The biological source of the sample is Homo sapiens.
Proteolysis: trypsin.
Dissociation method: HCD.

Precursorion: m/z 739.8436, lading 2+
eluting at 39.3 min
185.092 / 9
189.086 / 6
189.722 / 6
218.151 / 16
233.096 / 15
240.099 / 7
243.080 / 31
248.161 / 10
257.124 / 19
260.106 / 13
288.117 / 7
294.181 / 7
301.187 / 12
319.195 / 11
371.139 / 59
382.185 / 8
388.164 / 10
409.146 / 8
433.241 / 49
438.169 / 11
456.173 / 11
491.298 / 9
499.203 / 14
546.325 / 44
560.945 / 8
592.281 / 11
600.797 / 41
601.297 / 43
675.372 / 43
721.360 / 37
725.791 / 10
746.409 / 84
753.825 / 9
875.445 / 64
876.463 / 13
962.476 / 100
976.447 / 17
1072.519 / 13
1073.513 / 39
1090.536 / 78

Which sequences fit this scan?
EMQQSEAQ[Deamidated]INTAK, probability 0.99

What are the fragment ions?
218.151 → y2
233.096 → a2
243.080 → b2-H2O
257.124 → int(QQ)
260.106 → int(MQ)
288.117 → int(SEA)
301.187 → y3-H2O
319.195 → y3
371.139 → b3-H2O
388.164 → int(MQQ)
433.241 → y4
499.203 → b4-H2O
546.325 → y5
600.797 → y11-H2O(2+)
601.297 → y11-NH3(2+)
675.372 → y6
746.409 → y7
875.445 → y8
962.476 → y9
1072.519 → y10-H2O
1073.513 → y10-NH3
1090.536 → y10

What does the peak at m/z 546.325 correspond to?
At m/z 546.325 the ion is y5, which denotes the last 5 residues (INTAK), charge 1+.